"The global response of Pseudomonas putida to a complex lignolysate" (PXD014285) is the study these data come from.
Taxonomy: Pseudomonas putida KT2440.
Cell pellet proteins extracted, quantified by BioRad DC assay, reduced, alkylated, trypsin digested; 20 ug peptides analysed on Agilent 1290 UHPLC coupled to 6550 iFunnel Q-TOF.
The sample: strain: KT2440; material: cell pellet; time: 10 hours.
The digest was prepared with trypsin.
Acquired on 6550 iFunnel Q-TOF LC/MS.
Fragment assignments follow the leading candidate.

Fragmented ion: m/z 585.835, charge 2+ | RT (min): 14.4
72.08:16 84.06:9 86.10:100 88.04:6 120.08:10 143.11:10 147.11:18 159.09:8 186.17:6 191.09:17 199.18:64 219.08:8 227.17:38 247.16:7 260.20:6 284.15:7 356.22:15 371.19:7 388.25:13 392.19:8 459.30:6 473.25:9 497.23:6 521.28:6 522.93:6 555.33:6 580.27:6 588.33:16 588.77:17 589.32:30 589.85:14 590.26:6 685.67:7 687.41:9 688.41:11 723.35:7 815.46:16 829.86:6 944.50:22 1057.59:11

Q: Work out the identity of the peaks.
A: 86.10 immonium L/I; 147.11 y1; 199.18 a2; 227.17 b2; 260.20 y2; 356.22 b3; 388.25 y3; 459.30 y4; 687.41 y6; 815.46 y7; 944.50 y8; 1057.59 y9

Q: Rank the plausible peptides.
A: ILEQDLAQLK
Est. probability: 0.99

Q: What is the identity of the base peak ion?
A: What appears at m/z 86.10 is immonium L/I, namely the immonium ion of leucine or isoleucine.

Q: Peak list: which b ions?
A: b2 and b3.